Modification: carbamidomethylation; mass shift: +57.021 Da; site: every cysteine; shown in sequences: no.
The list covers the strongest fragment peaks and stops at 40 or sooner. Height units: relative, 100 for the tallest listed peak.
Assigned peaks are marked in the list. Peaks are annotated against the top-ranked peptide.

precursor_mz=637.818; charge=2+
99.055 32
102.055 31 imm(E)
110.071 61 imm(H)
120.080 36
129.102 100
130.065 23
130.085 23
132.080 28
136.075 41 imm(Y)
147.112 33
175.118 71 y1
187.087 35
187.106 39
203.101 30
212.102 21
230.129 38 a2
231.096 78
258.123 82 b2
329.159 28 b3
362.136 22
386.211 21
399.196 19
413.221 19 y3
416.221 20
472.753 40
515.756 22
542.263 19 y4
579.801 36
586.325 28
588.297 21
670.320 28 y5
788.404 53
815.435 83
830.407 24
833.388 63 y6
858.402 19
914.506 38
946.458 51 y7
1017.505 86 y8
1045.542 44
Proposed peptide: AWALYQEHTR
Confidence in the match: 0.99
Modified residues: none
Chemical formula: C58H83N17O16
Theoretical neutral mass: 1273.6204 Da
Cleavages seen: 7 of 9
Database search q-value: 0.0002
Precursor neutral mass: 1273.621 Da

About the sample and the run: Material from Mytilus edulis was analysed. Sample conditions: material: digestive gland mitochondria; extract: phosphoprotein enrichment; treatment: hypoxia-reoxygenation (10 min anoxia, 15 min reoxygenation). Proteolysis was carried out with trypsin. Mass spectrometer used: Q Exactive.